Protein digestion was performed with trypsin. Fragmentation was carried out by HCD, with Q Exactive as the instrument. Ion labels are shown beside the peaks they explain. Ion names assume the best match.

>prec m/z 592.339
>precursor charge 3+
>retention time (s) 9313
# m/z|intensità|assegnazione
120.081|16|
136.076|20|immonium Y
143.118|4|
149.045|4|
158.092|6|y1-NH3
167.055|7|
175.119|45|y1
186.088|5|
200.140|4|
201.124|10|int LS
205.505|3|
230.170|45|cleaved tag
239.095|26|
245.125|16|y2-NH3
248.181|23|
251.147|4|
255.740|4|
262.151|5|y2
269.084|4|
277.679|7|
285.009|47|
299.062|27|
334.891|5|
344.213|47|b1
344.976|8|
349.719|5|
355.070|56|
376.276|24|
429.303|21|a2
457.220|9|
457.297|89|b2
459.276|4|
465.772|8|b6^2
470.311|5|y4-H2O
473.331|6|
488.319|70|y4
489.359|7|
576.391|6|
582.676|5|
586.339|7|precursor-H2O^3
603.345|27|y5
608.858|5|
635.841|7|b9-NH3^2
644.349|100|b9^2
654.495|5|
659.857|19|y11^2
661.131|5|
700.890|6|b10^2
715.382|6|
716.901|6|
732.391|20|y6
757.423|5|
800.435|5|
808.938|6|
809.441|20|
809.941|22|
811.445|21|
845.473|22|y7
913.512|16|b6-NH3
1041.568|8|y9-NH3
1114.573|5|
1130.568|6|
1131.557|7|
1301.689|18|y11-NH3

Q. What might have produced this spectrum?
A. (tmt)-NLPYGRLEDILSR
P(correct): 99%

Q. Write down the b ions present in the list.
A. b1, b2, b6, b9 and b10.

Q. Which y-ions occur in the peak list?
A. y1, y2, y4, y5, y6, y7 and y11.

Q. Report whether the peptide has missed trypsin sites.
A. Yes; the enzyme missed 1, after R6.

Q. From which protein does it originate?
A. E3 ubiquitin-protein ligase HECTD1 (HECTD1, Q9ULT8), residues 1108 to 1120.